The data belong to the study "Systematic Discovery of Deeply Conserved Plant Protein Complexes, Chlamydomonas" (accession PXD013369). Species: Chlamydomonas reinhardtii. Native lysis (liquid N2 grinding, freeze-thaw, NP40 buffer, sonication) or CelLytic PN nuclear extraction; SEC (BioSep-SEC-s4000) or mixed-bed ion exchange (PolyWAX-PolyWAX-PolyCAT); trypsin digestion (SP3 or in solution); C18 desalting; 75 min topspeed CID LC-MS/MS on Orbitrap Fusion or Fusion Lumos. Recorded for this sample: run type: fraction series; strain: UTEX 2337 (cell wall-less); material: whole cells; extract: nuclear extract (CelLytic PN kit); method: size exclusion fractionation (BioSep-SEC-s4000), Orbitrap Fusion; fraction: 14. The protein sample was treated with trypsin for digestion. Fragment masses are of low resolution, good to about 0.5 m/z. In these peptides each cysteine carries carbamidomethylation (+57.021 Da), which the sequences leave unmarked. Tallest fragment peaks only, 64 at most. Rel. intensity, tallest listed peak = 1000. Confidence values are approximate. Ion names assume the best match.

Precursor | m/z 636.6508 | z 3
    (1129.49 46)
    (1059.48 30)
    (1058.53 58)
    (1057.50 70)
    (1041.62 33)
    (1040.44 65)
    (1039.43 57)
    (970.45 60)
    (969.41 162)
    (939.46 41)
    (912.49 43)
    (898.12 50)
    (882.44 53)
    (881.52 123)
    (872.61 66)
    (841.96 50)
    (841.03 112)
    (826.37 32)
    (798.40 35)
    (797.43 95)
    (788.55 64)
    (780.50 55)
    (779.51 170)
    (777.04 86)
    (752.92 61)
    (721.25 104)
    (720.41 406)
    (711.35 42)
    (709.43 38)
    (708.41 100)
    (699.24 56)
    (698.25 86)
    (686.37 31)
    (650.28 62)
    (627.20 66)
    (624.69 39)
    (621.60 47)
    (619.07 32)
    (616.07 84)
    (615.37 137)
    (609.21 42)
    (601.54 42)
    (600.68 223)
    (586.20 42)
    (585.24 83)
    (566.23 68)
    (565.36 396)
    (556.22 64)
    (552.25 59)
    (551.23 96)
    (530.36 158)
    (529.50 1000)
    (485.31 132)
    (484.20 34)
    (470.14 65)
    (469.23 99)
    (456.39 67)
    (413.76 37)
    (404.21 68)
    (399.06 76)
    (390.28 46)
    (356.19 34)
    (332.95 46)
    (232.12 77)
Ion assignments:
404.21  y4
551.23  y5
650.28  y6
797.43  y7
912.49  y8
969.41  y9
485.31  y9++
1129.49  y10
565.36  y10++
600.68  y11++
720.41  y14++
777.04  y15++
841.03  y16++
898.12  y17++
356.19  b3
469.23  b4
708.41  b7
939.46  b9
752.92  b14++
881.52  b17++
779.51  b8 or b15-H2O++
709.43  b7 iso1
798.40  y7 iso1
970.45  y9 iso1
What it could be:
  LNKLPAAACGDM[+15.9949]VM[+15.9949]ASVK, 99%
Formula: C79H138N22O26S3
Calculated mass: 1906.9315 Da
Error: -0.5 ppm
Share of listed intensity explained: 45%
Residues whose order the peaks leave open: P5-A7, A15-V17